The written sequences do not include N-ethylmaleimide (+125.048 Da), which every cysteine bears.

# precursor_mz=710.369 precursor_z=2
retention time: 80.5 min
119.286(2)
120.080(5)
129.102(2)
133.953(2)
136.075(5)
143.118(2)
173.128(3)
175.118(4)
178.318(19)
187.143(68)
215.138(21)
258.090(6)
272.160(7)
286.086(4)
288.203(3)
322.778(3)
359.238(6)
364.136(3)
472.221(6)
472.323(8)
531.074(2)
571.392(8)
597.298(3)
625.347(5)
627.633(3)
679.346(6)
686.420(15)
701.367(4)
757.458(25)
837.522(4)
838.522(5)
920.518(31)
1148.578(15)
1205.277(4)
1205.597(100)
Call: TLGCYADVIALR
Est. probability: 0.99
Competing matches: none
Chemical formula: C63H102N16O19S
Monoisotopic mass: 1418.7228 Da
Share of listed intensity explained: 81%
Neutral mass: 1418.723 Da
Order taken from the database: T1-L2
Explained peaks: {"y10": 1205.597, "a2": 187.143, "y8": 920.518, "y7": 757.458, "b2": 215.138, "y6": 686.420, "y9": 1148.578, "y4": 472.323, "y5": 571.392, "b3": 272.160, "y3": 359.238, "int. GC-CO": 258.090, "Imm-Y": 136.075, "int. GC": 286.086, "y1": 175.118, "precursor-H2O++": 701.367, "y2": 288.203}

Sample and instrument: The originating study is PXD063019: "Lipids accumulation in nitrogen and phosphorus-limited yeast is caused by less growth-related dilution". The study covers Yarrowia lipolytica and Rhodotorula toruloides. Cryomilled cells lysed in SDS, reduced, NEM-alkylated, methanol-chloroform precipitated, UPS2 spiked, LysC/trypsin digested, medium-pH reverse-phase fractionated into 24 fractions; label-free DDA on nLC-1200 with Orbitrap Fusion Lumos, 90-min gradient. Conditions of this sample: strain: IFO0880; material: cells; method: label-free data-dependent acquisition, Orbitrap Fusion Lumos. Enzyme: trypsin. Frag. method: HCD.